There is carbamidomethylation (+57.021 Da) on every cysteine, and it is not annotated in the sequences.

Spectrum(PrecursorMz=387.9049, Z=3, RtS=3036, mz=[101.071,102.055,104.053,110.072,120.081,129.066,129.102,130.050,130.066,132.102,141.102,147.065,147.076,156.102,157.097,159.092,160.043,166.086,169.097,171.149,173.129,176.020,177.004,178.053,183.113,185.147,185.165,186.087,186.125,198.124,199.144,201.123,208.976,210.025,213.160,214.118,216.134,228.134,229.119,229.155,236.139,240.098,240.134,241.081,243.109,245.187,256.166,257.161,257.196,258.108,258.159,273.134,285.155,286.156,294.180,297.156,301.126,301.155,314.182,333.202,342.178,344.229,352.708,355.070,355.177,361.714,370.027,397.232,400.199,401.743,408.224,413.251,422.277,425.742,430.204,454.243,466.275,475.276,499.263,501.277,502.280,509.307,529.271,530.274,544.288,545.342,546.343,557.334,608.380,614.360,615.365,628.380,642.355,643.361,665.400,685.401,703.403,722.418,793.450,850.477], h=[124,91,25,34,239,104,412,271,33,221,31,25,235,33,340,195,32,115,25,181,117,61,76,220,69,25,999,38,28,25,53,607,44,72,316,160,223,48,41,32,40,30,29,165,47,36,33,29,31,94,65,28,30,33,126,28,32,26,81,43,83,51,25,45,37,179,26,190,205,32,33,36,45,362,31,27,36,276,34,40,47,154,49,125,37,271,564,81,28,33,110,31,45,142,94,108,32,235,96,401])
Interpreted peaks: 185.165: a2 | 850.477: y9 | 425.742: y9(2+) | 213.160: b2 | 475.276: y10(2+) | 120.081: F immonium | 722.418: y7 | 397.232: y8(2+) | 361.714: y7(2+) | 214.118: GGV internal | 509.307: y4 | 294.180: y2 | 166.086: y1 | 793.450: y8 | 665.400: y6 | 344.229: SKK internal | 228.134: VGA internal | 243.109: GAGG internal | 422.277: y3 | 333.202: y6(2+) | 186.087: GAG internal | 466.275: y10-18(2+) | 256.166: VVG internal | 285.155: VGAG internal | 608.380: y5 | 352.708: y7-18(2+)
Candidate: LVVGAGGVSKKF (prob. 99%)
Modifications: none; Chemical formula: C54H92N14O14; Monoisotopic mass: 1160.6917 Da; Precursor mass error: +1.0 ppm; Explained intensity: 38%; Backbone bonds with an ion: 10 of 11; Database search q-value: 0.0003; Measured neutral mass: 1160.693 Da

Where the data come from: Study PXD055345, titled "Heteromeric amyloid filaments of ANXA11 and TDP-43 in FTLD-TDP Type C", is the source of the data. The material is from Homo sapiens. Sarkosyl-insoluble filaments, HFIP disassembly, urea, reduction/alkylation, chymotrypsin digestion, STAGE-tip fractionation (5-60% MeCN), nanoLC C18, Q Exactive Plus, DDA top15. Recorded for this sample: material: prefrontal cortex, sarkosyl-insoluble filament extract; clinical group: FTLD-TDP type C; extract: sarkosyl-insoluble, chymotrypsin digest; fraction: 1. The proteins were cleaved with chymotrypsin. Acquisition details: instrument Q Exactive Plus, fragmentation HCD.